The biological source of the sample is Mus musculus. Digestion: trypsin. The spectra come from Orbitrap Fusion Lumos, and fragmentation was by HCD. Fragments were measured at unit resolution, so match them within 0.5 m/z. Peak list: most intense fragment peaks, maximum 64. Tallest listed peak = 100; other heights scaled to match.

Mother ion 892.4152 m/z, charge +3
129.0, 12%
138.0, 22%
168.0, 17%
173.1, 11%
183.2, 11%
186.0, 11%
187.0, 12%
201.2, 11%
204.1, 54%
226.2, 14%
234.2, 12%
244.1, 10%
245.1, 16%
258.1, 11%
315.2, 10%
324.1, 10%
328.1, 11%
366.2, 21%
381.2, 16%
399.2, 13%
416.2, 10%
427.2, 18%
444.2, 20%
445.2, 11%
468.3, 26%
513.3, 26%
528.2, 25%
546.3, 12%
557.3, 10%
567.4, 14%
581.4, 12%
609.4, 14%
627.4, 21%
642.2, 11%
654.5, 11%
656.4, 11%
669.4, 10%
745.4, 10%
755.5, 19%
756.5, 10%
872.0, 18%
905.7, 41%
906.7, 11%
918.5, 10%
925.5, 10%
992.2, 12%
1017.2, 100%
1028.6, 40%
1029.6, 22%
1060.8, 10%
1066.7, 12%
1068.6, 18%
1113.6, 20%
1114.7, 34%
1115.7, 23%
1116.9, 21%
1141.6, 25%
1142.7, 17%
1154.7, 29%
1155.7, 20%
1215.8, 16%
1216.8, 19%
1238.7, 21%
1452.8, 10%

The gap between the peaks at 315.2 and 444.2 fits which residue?
Gap: 129.0 | Match: glutamate (E) | Residue mass: 129.0

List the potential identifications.
ADQELM[Oxidation]TYSHDNIICGITSVSFSK (almost certain)

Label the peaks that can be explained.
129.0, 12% ?
138.0, 22% ?
168.0, 17% ?
173.1, 11% ?
183.2, 11% ?
186.0, 11% ?
187.0, 12% b(2)+
201.2, 11% ?
204.1, 54% ?
226.2, 14% ?
234.2, 12% y(2)+
244.1, 10% ?
245.1, 16% ?
258.1, 11% ?
315.2, 10% b(3)+
324.1, 10% ?
328.1, 11% ?
366.2, 21% ?
381.2, 16% y(3)+
399.2, 13% ?
416.2, 10% a(4)+
427.2, 18% b(4)-NH3+
444.2, 20% b(4)+
445.2, 11% ?
468.3, 26% y(4)+
513.3, 26% ?
528.2, 25% ?
546.3, 12% ?
557.3, 10% b(5)+
567.4, 14% y(5)+
581.4, 12% ?
609.4, 14% ?
627.4, 21% ?
642.2, 11% ?
654.5, 11% y(6)+ or b(11)++
656.4, 11% ?
669.4, 10% ?
745.4, 10% ?
755.5, 19% y(7)+
756.5, 10% y(7)+ isotope
872.0, 18% ?
905.7, 41% ?
906.7, 11% ?
918.5, 10% ?
925.5, 10% y(9)+
992.2, 12% ?
1017.2, 100% ?
1028.6, 40% y(10)+
1029.6, 22% y(10)+ isotope
1060.8, 10% ?
1066.7, 12% ?
1068.6, 18% ?
1113.6, 20% ?
1114.7, 34% ?
1115.7, 23% ?
1116.9, 21% ?
1141.6, 25% y(11)+
1142.7, 17% y(11)+ isotope
1154.7, 29% ?
1155.7, 20% ?
1215.8, 16% ?
1216.8, 19% ?
1238.7, 21% ?
1452.8, 10% ?

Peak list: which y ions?
y2, y3, y4, y5, y7, y9, y10 and y11.

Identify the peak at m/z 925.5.
The peak at m/z 925.5 comes from y(9)+, that is, the last 9 residues (GITSVSFSK), charge 1+.

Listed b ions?
b2, b3, b4 and b5.

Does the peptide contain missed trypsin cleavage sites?
No.